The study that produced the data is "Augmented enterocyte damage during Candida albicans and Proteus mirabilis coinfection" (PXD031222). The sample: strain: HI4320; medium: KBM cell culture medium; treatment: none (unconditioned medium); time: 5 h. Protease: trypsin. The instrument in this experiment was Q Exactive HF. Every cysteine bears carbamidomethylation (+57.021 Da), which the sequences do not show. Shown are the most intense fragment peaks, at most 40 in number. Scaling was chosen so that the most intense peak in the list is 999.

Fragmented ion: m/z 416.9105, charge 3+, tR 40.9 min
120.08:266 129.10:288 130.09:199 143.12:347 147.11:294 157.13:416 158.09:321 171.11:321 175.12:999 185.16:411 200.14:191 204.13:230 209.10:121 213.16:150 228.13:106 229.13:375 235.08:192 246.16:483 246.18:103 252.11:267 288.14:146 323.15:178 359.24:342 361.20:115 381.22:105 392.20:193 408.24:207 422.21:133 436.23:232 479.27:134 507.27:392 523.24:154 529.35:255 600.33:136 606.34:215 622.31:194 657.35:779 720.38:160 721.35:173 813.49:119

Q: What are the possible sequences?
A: ALNHAVNLGIAR
Conf.: 99%

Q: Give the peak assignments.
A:
ion	m/z
y1	175.12
y2	246.16
y3	359.24
y5	529.35
y8	813.49
b4	436.23
b5	507.27
b6	606.34
b7	720.38
y1-NH3	158.09
y2-NH3	229.13
a2	157.13
a4	408.24
a5	479.27
internal AV-CO	143.12
internal AV	171.11
internal LN-CO	200.14
internal HA	209.10
internal LN	228.13
internal NH	252.11
internal NHA	323.15
internal NHAV	422.21

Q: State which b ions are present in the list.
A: b4, b5, b6 and b7.